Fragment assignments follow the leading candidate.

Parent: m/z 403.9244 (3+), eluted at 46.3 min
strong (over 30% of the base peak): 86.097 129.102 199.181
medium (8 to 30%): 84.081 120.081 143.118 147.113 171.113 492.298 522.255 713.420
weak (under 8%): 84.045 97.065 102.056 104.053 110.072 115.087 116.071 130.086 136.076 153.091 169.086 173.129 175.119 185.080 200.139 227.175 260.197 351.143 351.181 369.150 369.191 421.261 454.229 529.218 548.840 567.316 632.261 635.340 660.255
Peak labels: y1 = 147.113, y2 = 260.197, y6 = 713.420, y7 2+ = 421.261, y9 2+ = 492.298, y10 2+ = 548.840, b2 = 227.175, y1-H2O = 129.102, y1-NH3 = 130.086, a2 = 199.181, AK internal = 200.139, PDQL internal = 454.229, PDQLI internal = 567.316, imm(Q-NH3) = 84.045, imm(K-NH3) = 84.081, imm(L/I) = 86.097
Top candidate: LIAAKPDQLIK [high, 99%]
PTMs: none | Chemical formula: C56H100N14O15 | Monoisotopic mass: 1208.7493 Da | Precursor mass error: +1.7 ppm | Source protein: Zinc finger protein 518B (ZNF518B, Q9C0D4) | Position in protein: 925-935 | Precursor neutral mass: 1208.751 Da

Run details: Material from Homo sapiens was analysed. The sample: strain: U2OS; treatment: hydroxyurea; time: 2 h; extract: His10-SUMO-2 conjugate purification (denaturing). Digested with trypsin. Fragmentation technique: HCD.